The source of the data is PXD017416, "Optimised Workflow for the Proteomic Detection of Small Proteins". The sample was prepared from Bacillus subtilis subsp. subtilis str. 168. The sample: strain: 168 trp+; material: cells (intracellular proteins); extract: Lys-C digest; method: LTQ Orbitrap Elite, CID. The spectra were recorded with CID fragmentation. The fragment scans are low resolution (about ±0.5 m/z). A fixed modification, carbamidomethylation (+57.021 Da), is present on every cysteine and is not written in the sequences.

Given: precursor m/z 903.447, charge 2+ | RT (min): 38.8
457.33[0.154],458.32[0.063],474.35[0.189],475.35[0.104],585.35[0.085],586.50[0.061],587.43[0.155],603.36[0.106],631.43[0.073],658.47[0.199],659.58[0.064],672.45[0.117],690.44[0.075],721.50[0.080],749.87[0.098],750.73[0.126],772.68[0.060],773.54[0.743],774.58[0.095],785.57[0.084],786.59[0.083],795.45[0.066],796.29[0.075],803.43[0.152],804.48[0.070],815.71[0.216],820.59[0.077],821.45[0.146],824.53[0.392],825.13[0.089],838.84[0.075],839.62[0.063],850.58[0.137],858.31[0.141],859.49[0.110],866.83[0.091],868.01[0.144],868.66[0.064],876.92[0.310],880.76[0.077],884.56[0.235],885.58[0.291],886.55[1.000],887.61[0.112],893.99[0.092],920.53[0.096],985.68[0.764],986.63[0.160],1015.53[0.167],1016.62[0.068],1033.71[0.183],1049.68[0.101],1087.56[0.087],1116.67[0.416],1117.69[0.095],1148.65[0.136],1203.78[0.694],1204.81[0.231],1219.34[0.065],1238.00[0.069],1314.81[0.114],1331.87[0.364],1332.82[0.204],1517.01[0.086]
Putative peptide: SAMGQQSMVIDAIQAGAK
Match confidence: secure
Formula: C74H128N22O26S2; Theoretical neutral mass: 1804.8812 Da; Share of listed intensity explained: 70%; Neutral mass: 1804.879 Da; Specificity: one end was not made by the enzyme; Order not shown by the fragments: S1-A2, G4-Q5, Q14-K18
Matched peaks: 457.33 = b5-18 or y5-17; 474.35 = y5; 475.35 = b5; 585.35 = b6-18; 587.43 = y6; 603.36 = b6; 658.47 = y7; 659.58 = y7 M+1; 672.45 = b7-18; 690.44 = b7; 721.50 = y14-18^2; 773.54 = y8; 774.58 = y8 M+1; 803.43 = b8-18; 815.71 = y16-18^2; 821.45 = b8; 824.53 = y16^2; 868.66 = y9-18; 886.55 = y9; 887.61 = y9 M+1; 920.53 = b9; 985.68 = y10; 986.63 = y10 M+1; 1015.53 = b10-18; 1033.71 = b10; 1116.67 = y11; 1117.69 = y11 M+1; 1148.65 = b11; 1203.78 = y12; 1204.81 = y12 M+1; 1314.81 = y13-17 or b13-18; 1331.87 = y13; 1517.01 = y15